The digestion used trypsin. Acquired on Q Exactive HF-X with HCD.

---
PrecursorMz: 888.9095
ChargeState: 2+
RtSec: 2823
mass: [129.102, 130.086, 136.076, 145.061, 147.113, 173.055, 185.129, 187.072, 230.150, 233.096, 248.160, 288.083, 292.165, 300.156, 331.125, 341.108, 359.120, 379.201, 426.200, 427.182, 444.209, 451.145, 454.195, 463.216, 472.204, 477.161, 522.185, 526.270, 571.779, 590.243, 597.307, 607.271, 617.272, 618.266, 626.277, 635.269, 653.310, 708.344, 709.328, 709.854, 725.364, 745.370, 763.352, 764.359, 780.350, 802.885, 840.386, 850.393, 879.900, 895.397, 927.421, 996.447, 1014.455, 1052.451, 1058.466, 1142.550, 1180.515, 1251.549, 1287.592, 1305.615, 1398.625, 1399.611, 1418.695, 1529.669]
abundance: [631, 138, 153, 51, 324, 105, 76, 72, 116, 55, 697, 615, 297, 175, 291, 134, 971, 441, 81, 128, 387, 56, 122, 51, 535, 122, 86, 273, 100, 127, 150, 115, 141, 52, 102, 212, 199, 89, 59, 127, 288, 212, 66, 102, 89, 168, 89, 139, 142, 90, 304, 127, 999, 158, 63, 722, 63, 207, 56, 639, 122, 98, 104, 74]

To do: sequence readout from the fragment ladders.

Precursor: m/z 888.9095; charge: 2+; neutral mass: 1775.804 Da.

Reading the y ions from the C-terminus, with water plus a proton (19.018) as the start:
y1 147.113: +128.095 = K
y2 248.160: +101.047 = T
y3 379.201: +131.041 = M
y4 526.270: +147.069 = F
y5 597.307: +71.037 = A
y6 725.364: +128.057 = Q
y7 840.386: +115.022 = D
y8 927.421: +87.035 = S
y9 1014.455: +87.034 = S
y10 1142.550: +128.095 = K
y11 1305.615: +163.065 = Y
y12 1418.695: +113.080 = L/I
From: last y ion; to: whole peptide (MH+); difference: 358.12 = residues left unassigned

b fragments, read from the N-terminus, starting with one proton (1.007):
b2 173.055: +172.048 = a gap, perhaps D + G
b3 288.083: +115.028 = D
b4 359.120: +71.037 = A
b5 472.204: +113.084 = L/I
b6 635.269: +163.065 = Y
b8 850.393: +215.124 = a gap, perhaps K + S
b10 1052.451: +202.058 = a gap, perhaps A + M, or D + S
b11 1180.515: +128.064 = Q
b12 1251.549: +71.034 = A
b13 1398.625: +147.076 = F
b14 1529.669: +131.044 = M
From the last b ion to the whole peptide (MH+, less water): 229.13 = a gap, perhaps K + T

Together the steps give [172.048]DALYKSSDQAFMTK, with each open stretch written as its mass. Any L could be I.

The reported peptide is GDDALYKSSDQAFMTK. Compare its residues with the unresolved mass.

172.048 Da is GD, whose residues add up to 172.048.
The whole peptide comes to 1775.804 Da, against 1775.804 measured.

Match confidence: firm
Marked peaks:
y1 147.113
y2 248.160
y3 379.201
y4 526.270
y5 597.307
y6 725.364
y7 840.386
y8 927.421
y9 1014.455
y10 1142.550
y10 2+ 571.779
y11 1305.615
y11 2+ 653.310
y12 1418.695
y12 2+ 709.854
y13 2+ 745.370
y14 2+ 802.885
b2 173.055
b3 288.083
b4 359.120
b5 472.204
b6 635.269
b8 850.393
b10 1052.451
b11 1180.515
b12 1251.549
b12 2+ 626.277
b13 1398.625
b14 1529.669
y1-H2O 129.102
y1-NH3 130.086
y2-H2O 230.150
y6-NH3 708.344
y9-H2O 996.447
y11-H2O 1287.592
b4-H2O 341.108
b5-H2O 454.195
b12-H2O 2+ 617.272
a2 145.061
a4 331.125
a5 444.209
a6 607.271
parent-H2O 2+ 879.900
internal AL 185.129
internal DA 187.072
internal MT 233.096
internal YK 292.165
internal DAL 300.156
internal DALY 463.216
Y immonium 136.076